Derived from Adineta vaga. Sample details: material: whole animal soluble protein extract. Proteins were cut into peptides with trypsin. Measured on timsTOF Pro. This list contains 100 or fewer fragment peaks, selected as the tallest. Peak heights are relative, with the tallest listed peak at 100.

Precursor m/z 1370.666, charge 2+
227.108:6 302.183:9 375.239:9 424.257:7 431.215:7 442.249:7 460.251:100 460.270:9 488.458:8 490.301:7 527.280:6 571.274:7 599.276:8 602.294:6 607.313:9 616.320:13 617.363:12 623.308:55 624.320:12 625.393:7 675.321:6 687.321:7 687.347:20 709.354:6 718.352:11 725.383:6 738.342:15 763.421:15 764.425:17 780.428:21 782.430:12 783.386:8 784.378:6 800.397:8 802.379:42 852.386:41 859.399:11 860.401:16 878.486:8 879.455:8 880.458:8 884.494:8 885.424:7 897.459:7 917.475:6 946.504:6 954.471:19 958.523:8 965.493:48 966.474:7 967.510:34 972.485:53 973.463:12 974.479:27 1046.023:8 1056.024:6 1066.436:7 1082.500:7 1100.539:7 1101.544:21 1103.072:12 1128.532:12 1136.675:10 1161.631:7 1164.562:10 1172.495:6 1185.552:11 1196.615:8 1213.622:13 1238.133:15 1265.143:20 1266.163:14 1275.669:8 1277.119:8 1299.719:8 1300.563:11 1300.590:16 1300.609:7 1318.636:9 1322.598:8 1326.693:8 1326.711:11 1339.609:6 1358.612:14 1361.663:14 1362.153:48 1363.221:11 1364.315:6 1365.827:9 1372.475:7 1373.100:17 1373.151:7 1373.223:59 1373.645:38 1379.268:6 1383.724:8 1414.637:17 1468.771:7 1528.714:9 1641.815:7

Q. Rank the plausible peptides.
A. {"ATQLC[Carbamidomethyl]LDGIQILGGN[Deamidated]GYINDYPTSR": "high"}

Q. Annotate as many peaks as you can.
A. [(460.251, "y4+"), (623.308, "y5+"), (687.347, "b6+"), (738.342, "y6+"), (802.379, "b7+"), (852.386, "y7+"), (859.399, "b8+"), (954.471, "b9-H2O+"), (972.485, "b9+"), (1100.539, "b10+"), (1128.532, "y9+"), (1185.552, "y10+"), (1213.622, "b11+"), (1300.590, "y11+"), (1326.711, "b12+"), (1361.663, "prec-H2O++"), (1362.153, "prec-NH3++"), (1383.724, "b13+"), (1414.637, "y13+")]

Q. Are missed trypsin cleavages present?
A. None.

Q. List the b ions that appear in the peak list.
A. b6, b7, b8, b9, b10, b11, b12 and b13.